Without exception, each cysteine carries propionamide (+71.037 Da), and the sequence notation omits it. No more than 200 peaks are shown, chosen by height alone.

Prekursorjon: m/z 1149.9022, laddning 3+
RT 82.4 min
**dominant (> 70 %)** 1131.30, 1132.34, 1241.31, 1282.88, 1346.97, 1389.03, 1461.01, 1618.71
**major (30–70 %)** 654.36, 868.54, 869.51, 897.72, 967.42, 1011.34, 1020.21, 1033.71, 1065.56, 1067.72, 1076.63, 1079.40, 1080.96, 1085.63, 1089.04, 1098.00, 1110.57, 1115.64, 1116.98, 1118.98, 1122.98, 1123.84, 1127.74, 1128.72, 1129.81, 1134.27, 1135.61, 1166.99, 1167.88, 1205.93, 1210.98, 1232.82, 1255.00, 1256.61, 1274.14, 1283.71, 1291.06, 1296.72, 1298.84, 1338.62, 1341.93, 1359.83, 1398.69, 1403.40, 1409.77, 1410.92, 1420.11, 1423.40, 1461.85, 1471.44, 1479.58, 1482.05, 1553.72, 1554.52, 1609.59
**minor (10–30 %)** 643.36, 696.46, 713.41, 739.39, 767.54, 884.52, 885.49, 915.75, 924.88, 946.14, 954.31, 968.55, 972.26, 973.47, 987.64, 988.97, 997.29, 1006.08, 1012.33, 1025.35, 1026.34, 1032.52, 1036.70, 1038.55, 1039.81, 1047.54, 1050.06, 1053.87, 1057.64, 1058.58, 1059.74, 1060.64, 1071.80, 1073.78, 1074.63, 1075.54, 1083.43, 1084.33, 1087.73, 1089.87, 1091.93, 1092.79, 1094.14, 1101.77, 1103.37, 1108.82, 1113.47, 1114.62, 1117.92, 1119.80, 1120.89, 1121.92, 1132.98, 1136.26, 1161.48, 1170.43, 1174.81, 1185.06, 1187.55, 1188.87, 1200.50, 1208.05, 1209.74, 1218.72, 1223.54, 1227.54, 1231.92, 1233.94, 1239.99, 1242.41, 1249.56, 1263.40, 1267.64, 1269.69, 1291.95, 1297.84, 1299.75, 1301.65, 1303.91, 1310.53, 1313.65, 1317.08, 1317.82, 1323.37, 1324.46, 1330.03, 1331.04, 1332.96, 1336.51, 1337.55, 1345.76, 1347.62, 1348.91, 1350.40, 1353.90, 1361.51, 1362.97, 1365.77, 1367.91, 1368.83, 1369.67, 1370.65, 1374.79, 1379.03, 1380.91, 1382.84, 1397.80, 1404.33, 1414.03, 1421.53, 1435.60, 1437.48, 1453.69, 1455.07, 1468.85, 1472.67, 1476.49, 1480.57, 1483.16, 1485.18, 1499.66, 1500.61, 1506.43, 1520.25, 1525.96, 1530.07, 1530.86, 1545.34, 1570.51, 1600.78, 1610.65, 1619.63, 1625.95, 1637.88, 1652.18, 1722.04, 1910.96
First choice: VLEGEDLQEQIQSMTHSIIEEAVTLYTQDK [99%]
Calculated mass: 3446.6763 Da
Precursor error: +2.5 ppm
Intensity explained: 23%
Backbone bonds with an ion: 18 of 29
Measured neutral mass: 3446.685 Da
Residues whose order the peaks leave open: V1-L2, G4-E5, E9-I11, S13-M14, T15-I18, Q28-K30
What each peak is:
b6 643.36
y5 654.36
y6 767.54
y7 868.54
y7+i 869.51
b8 884.52
y8 967.42
y8+i 968.55
b18²⁺ 1020.21
y18²⁺ 1033.71
y9 1038.55
b19²⁺ 1076.63
y28³⁺ 1079.40
y19²⁺ 1098.00
b21²⁺ 1205.93
b22²⁺ 1241.31
y22²⁺ 1282.88
b23²⁺ 1291.06
y11 1296.72
y11+i 1297.84
y23²⁺ 1346.97
b12 1382.84
b25²⁺ 1397.80
y24²⁺ 1403.40
y12 1409.77
y12+i 1410.92
y25²⁺ 1461.01
b26²⁺ 1479.58
b27²⁺ 1530.07
y27²⁺ 1553.72
b14 1600.78
y28²⁺ 1618.71

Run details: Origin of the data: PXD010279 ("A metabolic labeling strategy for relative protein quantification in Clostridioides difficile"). In terms of species, the sample is from Clostridioides difficile 630. Sample conditions: strain: 630Δerm; material: cells; extract: cytosolic protein fraction; medium: brain heart infusion (BHI) complex medium; time: late exponential phase; internal standard: 15N-labelled cells grown on 15N-CDCM. The protein sample was treated with trypsin for digestion. Precursors were fragmented using CID; instrument: LTQ Orbitrap Velos. Low-resolution MS/MS; allow 0.5 m/z on fragment masses.